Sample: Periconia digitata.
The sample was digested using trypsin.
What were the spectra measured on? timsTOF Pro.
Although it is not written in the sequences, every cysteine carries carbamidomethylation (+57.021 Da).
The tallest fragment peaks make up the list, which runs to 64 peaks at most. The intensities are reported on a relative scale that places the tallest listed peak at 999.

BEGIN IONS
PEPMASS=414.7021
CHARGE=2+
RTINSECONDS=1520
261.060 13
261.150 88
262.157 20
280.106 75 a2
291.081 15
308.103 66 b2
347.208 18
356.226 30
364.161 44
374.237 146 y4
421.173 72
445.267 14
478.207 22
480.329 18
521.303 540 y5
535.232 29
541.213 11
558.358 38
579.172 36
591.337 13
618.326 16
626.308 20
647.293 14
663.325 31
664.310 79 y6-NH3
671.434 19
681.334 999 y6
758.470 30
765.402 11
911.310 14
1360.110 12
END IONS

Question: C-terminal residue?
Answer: Lysine (K).

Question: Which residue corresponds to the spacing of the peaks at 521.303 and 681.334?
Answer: gap=160.031; residue=cysteine (C) with carbamidomethylation; residue mass=160.031

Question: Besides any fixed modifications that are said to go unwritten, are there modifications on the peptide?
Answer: Modifications to report: none.

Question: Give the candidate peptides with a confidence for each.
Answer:
  FCFLGGK | 95%